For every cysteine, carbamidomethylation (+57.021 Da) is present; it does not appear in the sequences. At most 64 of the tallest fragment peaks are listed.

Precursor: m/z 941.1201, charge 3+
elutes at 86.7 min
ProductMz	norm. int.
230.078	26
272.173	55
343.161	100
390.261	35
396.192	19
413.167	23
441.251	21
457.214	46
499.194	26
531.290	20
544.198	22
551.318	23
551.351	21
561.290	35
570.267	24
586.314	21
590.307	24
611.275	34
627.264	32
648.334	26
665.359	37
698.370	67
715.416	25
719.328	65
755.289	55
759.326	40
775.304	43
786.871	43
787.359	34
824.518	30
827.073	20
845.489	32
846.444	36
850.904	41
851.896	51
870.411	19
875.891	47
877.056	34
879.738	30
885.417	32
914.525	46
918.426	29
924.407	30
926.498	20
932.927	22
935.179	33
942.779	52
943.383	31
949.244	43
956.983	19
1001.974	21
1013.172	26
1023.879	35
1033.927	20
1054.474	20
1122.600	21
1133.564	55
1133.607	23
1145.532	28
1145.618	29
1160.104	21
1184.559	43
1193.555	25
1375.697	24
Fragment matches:
* 413.167 = y3
* 544.198 = y4
* 1184.559 = y10
* 786.871 = y13²⁺
* 850.904 = y14²⁺
* 827.073 = y20³⁺
* 230.078 = b2
* 343.161 = b3
* 698.370 = b6
* 755.289 = y6-H2O
First choice: DNIIELFLYQPQYLNAIQTMCPH
Estimated confidence: low
Observed mass: 2820.338 Da

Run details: Sample details: extract: PBS wash with protease inhibitors. Digest: trypsin. Instrument: timsTOF Pro.